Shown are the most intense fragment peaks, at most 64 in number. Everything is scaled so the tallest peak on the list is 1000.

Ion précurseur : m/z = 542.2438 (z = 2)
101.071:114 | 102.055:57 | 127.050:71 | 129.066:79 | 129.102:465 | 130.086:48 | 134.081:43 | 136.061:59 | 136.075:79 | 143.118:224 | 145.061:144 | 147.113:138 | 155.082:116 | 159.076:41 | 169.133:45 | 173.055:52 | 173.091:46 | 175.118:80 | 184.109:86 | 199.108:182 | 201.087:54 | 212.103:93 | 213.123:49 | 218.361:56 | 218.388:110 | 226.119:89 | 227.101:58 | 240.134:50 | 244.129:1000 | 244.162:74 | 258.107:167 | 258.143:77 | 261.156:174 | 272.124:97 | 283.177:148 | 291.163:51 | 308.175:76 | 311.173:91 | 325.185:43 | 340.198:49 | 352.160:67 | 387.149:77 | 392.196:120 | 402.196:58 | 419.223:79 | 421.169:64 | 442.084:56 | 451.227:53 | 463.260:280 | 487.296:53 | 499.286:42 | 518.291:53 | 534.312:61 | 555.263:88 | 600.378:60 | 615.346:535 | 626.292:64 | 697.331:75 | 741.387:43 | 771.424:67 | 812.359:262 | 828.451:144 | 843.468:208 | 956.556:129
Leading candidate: [+57.0215]-DVDAAYMNK
Reliability: medium, 75%
Other candidates: D[+57.0215]VDAAYMNK (very low, 15%)
Observed mass: 1082.473 Da
Peak identities under the best match: 129.10 (y1-H2O), 130.09 (y1-NH3), 136.08 (Y immonium), 145.06 (a1), 147.11 (y1), 173.06 (b1), 244.13 (a2), 258.11 (internal-DAA), 261.16 (y2), 272.12 (b2), 387.15 (b3), 392.20 (y3), 421.17 (internal-DAAY), 555.26 (y4), 626.29 (y5), 697.33 (y6), 812.36 (y7)

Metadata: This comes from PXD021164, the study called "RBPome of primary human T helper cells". In terms of species, the sample is from Homo sapiens. Experimental condition: material: CD4+ T helper cells (TH0 culture); treatment: UV crosslinking; extract: oligo-dT RNA interactome capture eluate, RNase treated. The proteins were cleaved with trypsin. How were the spectra acquired? On Q Exactive HF, using HCD.